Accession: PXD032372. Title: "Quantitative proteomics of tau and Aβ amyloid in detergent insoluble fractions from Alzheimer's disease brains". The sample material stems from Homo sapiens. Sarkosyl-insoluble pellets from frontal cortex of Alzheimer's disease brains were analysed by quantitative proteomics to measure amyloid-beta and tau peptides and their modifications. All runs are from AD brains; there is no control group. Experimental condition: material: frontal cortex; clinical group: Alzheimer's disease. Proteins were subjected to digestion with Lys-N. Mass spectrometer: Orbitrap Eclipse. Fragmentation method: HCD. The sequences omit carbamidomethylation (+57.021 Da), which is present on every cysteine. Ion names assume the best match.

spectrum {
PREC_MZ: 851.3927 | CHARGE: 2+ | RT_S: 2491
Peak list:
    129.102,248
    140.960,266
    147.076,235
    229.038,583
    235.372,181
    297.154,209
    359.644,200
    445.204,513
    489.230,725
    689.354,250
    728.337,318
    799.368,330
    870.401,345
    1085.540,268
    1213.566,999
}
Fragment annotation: y2+ (147.076); y6+ (489.230); b4+ (445.204); b6+ (728.337); b7+ (799.368); b11+ (1213.566); QPA internal (297.154)
Plausible peptides:
1. KNSDPWAASQQPASSAG (fairly confident)
Mods: none | Elemental formula: C71H108N22O27 | Mass error: -2.7 ppm | Bonds covered: 5 of 16 | Source protein: Epsin-2 (EPN2, O95208) | Position in protein: 406-422 | Organism: Homo sapiens | Measured neutral mass: 1700.771 Da | Order taken from the database: K1-D4, P5-W6, A8-Q11, P12-S15, A16-G17